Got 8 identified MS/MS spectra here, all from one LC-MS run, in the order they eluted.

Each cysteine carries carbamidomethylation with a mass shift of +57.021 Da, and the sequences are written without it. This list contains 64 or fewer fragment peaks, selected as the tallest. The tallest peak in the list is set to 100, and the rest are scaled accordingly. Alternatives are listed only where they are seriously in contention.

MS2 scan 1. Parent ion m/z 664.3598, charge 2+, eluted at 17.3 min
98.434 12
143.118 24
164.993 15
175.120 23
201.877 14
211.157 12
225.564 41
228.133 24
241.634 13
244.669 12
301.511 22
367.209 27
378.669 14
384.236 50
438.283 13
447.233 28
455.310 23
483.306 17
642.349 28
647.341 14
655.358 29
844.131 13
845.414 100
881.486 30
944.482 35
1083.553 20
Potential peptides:
* VQRVPATESQGR: very likely
Bond coverage: 5 of 11
Fragment ions:
- 175.120: y1
- 228.133: b2
- 367.209: b3-NH3
- 384.236: b3
- 447.233: y4
- 455.310: a4
- 483.306: b4
- 655.358: precursor-H2O²⁺
- 845.414: y8
- 881.486: b8
- 944.482: y9
- 1083.553: y10-NH3

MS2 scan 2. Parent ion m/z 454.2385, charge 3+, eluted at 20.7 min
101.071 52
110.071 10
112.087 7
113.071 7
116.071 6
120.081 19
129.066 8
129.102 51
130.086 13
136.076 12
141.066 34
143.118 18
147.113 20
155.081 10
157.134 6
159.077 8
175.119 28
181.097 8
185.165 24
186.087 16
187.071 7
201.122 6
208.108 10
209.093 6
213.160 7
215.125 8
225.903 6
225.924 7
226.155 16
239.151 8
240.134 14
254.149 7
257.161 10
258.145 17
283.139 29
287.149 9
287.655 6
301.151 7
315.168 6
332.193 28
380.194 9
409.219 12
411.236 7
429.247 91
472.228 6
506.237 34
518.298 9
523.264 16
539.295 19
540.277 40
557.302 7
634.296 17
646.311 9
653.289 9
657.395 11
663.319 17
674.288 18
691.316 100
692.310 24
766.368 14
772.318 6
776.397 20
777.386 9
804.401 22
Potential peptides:
* FRSDQGLQPGQK: near certain
Bond coverage: 7 of 11
Fragment ions:
- 101.071: immonium Q
- 112.087: immonium R-NH3
- 120.081: immonium F
- 129.102: y1-H2O
- 130.086: y1-NH3
- 147.113: y1
- 155.081: internal-PG
- 186.087: internal-QG
- 215.125: y4²⁺
- 257.161: y2-H2O
- 258.145: y2-NH3
- 283.139: internal-QPG
- 287.149: b2-NH3
- 315.168: y3-NH3
- 332.193: y3
- 411.236: y4-H2O
- 429.247: y4
- 506.237: b4
- 540.277: y5-NH3
- 557.302: y5
- 634.296: b5
- 663.319: a6
- 674.288: b6-NH3
- 691.316: b6
- 804.401: b7

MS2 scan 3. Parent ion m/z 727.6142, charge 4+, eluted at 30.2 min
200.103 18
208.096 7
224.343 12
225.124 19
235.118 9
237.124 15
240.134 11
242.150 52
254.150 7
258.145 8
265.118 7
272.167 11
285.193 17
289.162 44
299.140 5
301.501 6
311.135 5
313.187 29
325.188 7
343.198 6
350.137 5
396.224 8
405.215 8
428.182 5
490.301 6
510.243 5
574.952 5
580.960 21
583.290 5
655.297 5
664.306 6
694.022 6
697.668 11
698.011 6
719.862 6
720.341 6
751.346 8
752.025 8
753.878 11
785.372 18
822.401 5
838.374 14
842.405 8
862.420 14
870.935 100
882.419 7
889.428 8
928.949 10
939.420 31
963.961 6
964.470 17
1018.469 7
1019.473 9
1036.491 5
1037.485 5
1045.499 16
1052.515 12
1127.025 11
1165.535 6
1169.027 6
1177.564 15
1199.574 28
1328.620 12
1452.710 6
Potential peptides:
* IQAAGITYYADPHGKRPGEINHNDGGR: near certain
Bond coverage: 13 of 26
Fragment ions:
- 200.103: internal-QA
- 225.124: b2-NH3
- 235.118: internal-PH
- 237.124: internal-TY-CO
- 242.150: b2
- 265.118: internal-TY
- 285.193: a3
- 289.162: y3
- 313.187: b3
- 343.198: internal-AGIT
- 350.137: internal-YAD
- 428.182: internal-TYY
- 580.960: y16³⁺
- 655.297: y6
- 753.878: y14²⁺
- 785.372: y21³⁺
- 822.401: y15²⁺
- 862.420: y16-NH3²⁺
- 870.935: y16²⁺
- 882.419: y8
- 889.428: y25³⁺
- 963.961: y18²⁺
- 964.470: b9-NH3
- 1036.491: y19-H2O²⁺
- 1045.499: y19²⁺
- 1127.025: y20²⁺
- 1165.535: y11
- 1169.027: y21-NH3²⁺
- 1177.564: y21²⁺

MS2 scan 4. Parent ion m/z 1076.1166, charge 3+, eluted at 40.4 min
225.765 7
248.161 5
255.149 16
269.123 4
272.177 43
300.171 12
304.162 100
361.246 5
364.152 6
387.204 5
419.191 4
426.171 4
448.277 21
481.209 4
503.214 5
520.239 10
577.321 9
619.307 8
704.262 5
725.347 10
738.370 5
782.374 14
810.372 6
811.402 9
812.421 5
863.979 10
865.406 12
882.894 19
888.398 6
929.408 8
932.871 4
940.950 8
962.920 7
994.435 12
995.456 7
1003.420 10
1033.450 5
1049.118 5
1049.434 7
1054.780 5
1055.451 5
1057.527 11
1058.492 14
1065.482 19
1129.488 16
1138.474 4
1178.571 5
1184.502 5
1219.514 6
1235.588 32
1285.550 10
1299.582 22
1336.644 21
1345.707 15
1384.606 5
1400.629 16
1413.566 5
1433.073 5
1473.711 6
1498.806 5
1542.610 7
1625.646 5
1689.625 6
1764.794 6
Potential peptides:
* WISSNHYDCSYEM(+15.99)HTGLAEM(+15.99)YVTDER: near certain
Bond coverage: 17 of 25
Fragment ions:
- 272.177: a2
- 300.171: b2
- 304.162: y2
- 387.204: b3
- 419.191: y3
- 503.214: y4-NH3
- 520.239: y4
- 619.307: y5
- 725.347: b6
- 782.374: y6
- 865.406: y7-CH4SO
- 888.398: b7
- 929.408: y7
- 1003.420: b8
- 1049.434: b17²⁺
- 1054.780: precursor-CH4SO³⁺
- 1129.488: y9
- 1178.571: y10-CH4SO
- 1235.588: y11-CH4SO
- 1299.582: y11
- 1336.644: y12-CH4SO
- 1400.629: y12
- 1413.566: b11
- 1473.711: y13-CH4SO
- 1542.610: b12
- 1625.646: b13-CH4SO
- 1689.625: b13

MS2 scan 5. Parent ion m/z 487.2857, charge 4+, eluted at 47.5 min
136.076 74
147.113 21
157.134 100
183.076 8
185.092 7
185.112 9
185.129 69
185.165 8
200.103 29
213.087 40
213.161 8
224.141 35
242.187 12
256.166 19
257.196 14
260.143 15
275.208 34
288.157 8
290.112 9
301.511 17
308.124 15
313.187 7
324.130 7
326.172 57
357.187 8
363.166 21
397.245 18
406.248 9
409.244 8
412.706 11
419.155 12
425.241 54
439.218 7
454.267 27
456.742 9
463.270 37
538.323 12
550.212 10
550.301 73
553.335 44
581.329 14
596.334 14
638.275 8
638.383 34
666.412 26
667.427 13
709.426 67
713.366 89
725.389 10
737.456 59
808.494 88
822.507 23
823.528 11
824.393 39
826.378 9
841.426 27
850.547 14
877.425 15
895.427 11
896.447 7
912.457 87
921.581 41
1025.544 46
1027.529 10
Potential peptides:
* IAALKPDLVIAQYSGMKK: near certain
Bond coverage: 14 of 17
Fragment ions:
- 136.076: immonium Y
- 147.113: y1
- 157.134: a2
- 185.092: internal-PD-CO
- 185.129: b2
- 185.165: internal-LV-CO
- 200.103: internal-AQ
- 213.087: internal-PD
- 213.161: internal-LV
- 242.187: internal-LK
- 256.166: b3
- 257.196: y2-H2O
- 260.143: internal-MK
- 275.208: y2
- 290.112: internal-YSG-H2O
- 308.124: internal-YSG
- 313.187: internal-IAQ
- 326.172: internal-PDL
- 357.187: y6²⁺
- 363.166: internal-AQY
- 406.248: y3
- 412.706: y7-NH3²⁺
- 425.241: internal-PDLV
- 454.267: internal-LKPD
- 463.270: y4
- 538.323: internal-PDLVI
- 550.301: y5
- 709.426: b7
- 713.366: y6
- 725.389: y13²⁺
- 822.507: b8
- 824.393: y7-NH3
- 841.426: y7
- 895.427: y8-NH3
- 912.457: y8
- 921.581: b9
- 1025.544: y9

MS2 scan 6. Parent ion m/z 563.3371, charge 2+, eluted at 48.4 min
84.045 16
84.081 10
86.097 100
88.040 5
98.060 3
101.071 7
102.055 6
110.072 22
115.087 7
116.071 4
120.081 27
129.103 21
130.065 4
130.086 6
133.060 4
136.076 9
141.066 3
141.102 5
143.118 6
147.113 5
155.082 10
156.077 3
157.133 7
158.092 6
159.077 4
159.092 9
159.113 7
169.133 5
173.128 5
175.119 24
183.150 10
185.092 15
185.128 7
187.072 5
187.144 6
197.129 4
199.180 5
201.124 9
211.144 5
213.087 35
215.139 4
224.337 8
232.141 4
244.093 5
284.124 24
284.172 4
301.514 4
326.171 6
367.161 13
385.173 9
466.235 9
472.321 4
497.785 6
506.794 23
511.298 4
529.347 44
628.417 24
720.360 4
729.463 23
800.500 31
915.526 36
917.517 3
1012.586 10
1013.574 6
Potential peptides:
* IPDATVGALLR: near certain
Bond coverage: 8 of 10
Fragment ions:
- 86.097: immonium L/I
- 88.040: immonium D
- 157.133: internal-AL-CO
- 158.092: y1-NH3
- 159.077: internal-DA-CO
- 173.128: internal-TV-CO
- 175.119: y1
- 183.150: a2
- 185.092: internal-PD-CO
- 185.128: internal-AL
- 187.072: internal-DA
- 201.124: internal-TV
- 211.144: b2
- 213.087: internal-PD
- 284.124: internal-PDA
- 326.171: b3
- 385.173: internal-PDAT
- 472.321: y4
- 497.785: y10-H2O²⁺
- 506.794: y10²⁺
- 529.347: y5
- 628.417: y6
- 729.463: y7
- 800.500: y8
- 915.526: y9
- 1012.586: y10

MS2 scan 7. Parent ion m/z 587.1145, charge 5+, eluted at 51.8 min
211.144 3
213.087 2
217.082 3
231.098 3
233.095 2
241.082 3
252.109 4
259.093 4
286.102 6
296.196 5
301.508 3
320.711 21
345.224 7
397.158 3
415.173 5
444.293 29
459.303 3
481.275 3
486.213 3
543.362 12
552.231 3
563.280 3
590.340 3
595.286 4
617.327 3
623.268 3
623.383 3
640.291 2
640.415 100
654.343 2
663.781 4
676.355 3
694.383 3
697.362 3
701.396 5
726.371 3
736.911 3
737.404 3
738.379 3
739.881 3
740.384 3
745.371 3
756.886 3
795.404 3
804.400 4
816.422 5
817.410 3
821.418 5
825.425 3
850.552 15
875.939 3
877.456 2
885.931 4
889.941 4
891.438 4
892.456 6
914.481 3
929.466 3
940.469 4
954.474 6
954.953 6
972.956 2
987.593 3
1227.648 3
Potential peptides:
* SSEELIRAEETTLAHNYHPLPVVVAR: very likely
Bond coverage: 8 of 25
Fragment ions:
- 211.144: internal-PL
- 213.087: internal-ET-H2O
- 217.082: internal-SE
- 231.098: internal-ET
- 241.082: internal-EE-H2O
- 252.109: internal-HN
- 259.093: internal-EE
- 286.102: b3-H2O
- 296.196: internal-PVV
- 320.711: y6²⁺
- 345.224: y3
- 415.173: internal-HNY
- 444.293: y4
- 486.213: internal-AHNY
- 543.362: y5
- 552.231: internal-HNYH
- 623.383: y6-NH3
- 640.415: y6
- 701.396: y12²⁺
- 736.911: y13²⁺
- 756.886: b14-H2O²⁺
- 850.552: y8
- 891.438: b16²⁺

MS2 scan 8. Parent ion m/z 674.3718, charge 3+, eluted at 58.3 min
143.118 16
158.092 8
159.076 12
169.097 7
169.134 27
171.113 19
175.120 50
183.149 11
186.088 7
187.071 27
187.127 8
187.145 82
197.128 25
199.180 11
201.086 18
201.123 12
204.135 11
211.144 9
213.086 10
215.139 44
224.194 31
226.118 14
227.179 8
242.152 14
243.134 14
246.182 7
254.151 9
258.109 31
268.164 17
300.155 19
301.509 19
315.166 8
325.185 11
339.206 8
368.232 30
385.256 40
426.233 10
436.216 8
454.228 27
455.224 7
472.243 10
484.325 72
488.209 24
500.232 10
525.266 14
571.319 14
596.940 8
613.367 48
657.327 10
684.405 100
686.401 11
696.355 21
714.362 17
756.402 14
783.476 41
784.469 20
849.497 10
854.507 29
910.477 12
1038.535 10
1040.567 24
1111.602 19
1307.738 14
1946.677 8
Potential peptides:
* TIAGELEPVAGEAVAEVPLR: near certain
Bond coverage: 13 of 19
Fragment ions:
- 143.118: internal-VA-CO
- 158.092: y1-NH3
- 159.076: internal-GE-CO
- 171.113: internal-VA
- 175.120: y1
- 183.149: internal-PL-CO
- 187.071: internal-GE
- 187.145: a2
- 197.128: b2-H2O
- 201.086: internal-EA
- 211.144: internal-PL
- 215.139: b2
- 242.152: internal-IAG
- 243.134: internal-EL
- 258.109: internal-AGE
- 268.164: b3-H2O
- 300.155: internal-GEL
- 325.185: b4-H2O
- 368.232: y3-NH3
- 385.256: y3
- 454.228: b5-H2O
- 472.243: b5
- 484.325: y4
- 525.266: internal-PVAGEA
- 613.367: y5
- 684.405: y6
- 696.355: b7-H2O
- 714.362: b7
- 783.476: y7
- 854.507: y8
- 910.477: b9
- 1038.535: b11
- 1040.567: y10
- 1111.602: y11
- 1307.738: y13

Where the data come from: The origin of the sample is Streptomyces peucetius subsp. caesius. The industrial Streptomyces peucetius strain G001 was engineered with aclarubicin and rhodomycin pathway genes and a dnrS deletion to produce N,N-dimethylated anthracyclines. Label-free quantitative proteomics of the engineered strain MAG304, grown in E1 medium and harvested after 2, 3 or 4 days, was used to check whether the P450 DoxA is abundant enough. The peptides come from proteins digested with trypsin. Spectra were acquired by HCD fragmentation; the instrument was Q Exactive HF.